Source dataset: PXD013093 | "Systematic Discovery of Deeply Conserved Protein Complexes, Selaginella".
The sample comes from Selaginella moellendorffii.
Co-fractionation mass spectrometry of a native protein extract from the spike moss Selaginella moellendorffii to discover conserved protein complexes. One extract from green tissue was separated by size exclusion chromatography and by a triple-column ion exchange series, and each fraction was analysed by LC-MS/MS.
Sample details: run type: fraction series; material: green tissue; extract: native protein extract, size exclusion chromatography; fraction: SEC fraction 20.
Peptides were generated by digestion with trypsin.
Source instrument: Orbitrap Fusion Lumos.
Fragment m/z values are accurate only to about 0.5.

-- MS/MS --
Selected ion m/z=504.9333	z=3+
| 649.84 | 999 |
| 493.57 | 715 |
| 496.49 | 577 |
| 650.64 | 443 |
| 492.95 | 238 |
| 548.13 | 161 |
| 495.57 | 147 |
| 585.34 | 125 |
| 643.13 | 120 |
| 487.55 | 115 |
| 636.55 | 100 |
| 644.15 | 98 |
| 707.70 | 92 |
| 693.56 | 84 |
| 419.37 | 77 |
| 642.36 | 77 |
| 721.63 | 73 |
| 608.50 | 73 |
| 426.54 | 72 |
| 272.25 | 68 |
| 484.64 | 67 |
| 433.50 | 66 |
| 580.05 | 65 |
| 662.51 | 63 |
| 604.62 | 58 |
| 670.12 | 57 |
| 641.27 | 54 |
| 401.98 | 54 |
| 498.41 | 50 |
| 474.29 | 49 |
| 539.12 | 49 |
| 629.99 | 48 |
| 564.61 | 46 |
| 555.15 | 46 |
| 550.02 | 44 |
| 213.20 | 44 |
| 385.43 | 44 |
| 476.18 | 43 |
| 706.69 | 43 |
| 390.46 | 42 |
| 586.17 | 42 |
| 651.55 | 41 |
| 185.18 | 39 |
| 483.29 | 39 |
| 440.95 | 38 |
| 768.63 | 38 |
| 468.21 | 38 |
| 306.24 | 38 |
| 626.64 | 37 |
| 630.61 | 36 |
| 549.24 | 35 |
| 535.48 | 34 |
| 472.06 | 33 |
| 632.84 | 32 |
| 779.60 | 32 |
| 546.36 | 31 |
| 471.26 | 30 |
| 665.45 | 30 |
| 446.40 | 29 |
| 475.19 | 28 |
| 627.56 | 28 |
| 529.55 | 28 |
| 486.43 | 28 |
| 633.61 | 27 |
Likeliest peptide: VHTILEGTNEIMR
Match probability: 99%
Modifications: none | Precursor mass error: +1.0 ppm | Matched intensity: 9% | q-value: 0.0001
Ions assigned: 306.24 [y2 +MR] | 419.37 [y3 +I] | 662.51 [y5 +NE] | 707.70 [y12++] | 564.61 [b5] | 693.56 [b6 +E] | 548.13 [b10++]